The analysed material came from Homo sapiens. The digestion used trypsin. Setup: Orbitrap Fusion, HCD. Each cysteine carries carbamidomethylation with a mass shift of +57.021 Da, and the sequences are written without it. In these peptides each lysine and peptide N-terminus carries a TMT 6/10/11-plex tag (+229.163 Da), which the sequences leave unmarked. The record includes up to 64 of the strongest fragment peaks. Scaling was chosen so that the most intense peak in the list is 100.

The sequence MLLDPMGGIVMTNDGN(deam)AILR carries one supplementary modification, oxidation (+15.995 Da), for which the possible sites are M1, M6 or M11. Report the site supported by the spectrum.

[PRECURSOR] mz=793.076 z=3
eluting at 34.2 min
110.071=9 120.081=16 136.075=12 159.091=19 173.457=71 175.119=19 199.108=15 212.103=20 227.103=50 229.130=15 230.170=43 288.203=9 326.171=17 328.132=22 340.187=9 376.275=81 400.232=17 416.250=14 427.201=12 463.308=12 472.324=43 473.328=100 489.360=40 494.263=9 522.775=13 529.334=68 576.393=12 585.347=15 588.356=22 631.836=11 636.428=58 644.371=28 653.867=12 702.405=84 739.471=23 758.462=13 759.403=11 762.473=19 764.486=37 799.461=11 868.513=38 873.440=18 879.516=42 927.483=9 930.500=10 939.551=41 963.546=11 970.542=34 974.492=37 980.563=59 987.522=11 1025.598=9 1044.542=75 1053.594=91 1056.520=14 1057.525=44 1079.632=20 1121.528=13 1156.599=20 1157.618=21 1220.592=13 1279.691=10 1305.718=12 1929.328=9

It is on M11, making the peptide MLLDPMGGIVM(ox)TNDGN(deam)AILR. Ion(s) b8 at 1044.542, y10 at 1121.528 and b9 at 1157.618: match for M11, no match for M6. b4 at 702.405, b8 at 1044.542 and b9 at 1157.618 will fit M11 but will not fit M1.

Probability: 0.98
Peak labels: 175.119 y1 | 288.203 y2 | 472.324 y4 | 644.371 y6 | 759.403 y7 | 873.440 y8 | 974.492 y9 | 1121.528 y10 | 1220.592 y11 | 702.405 b4 | 799.461 b5 | 930.500 b6 | 987.522 b7 | 1044.542 b8 | 1157.618 b9 | 1057.525 y10-CH4SO | 1156.599 y11-CH4SO | 326.171 int. LDP | 230.170 cleaved tag